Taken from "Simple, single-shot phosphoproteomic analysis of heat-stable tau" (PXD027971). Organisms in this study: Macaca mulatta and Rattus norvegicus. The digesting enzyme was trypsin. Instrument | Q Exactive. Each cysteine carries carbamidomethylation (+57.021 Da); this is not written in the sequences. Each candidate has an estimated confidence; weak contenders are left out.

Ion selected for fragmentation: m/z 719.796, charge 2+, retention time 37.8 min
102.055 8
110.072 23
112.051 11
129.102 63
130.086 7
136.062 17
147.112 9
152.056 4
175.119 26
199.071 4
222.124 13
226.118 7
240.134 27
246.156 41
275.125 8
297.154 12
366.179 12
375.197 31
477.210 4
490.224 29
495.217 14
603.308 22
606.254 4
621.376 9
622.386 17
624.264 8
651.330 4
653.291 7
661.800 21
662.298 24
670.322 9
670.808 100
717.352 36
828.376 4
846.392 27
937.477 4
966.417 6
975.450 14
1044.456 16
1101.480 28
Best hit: [Gln->pyro-Glu]-QKGS[Phospho]EENLDEAR, probability 99%
Mods: cyclisation to pyroglutamate on the N-terminus and phosphorylation on S4
Theoretical neutral mass: 1437.5773 Da
Matched intensity: 63%
From protein: Alpha-adducin (ADD1, G7MFT4)
Residues: 614-625
Taxon: Macaca mulatta
Measured neutral mass: 1437.577 Da
Residues the ladder does not order: Q1-K2, S4-E5
Interpreted peaks:
670.808 parent-H3PO4(2+)
246.156 y2
717.352 y6
375.197 y3
490.224 y4
1101.480 y10-H3PO4
846.392 y7
240.134 b2
175.119 y1
603.308 y5
1044.456 y9-H3PO4
495.217 b5-H3PO4
222.124 b2-H2O
366.179 b4-H3PO4
297.154 b3
102.055 imm E
624.264 b6-H3PO4
966.417 b9-H3PO4
828.376 y7-H2O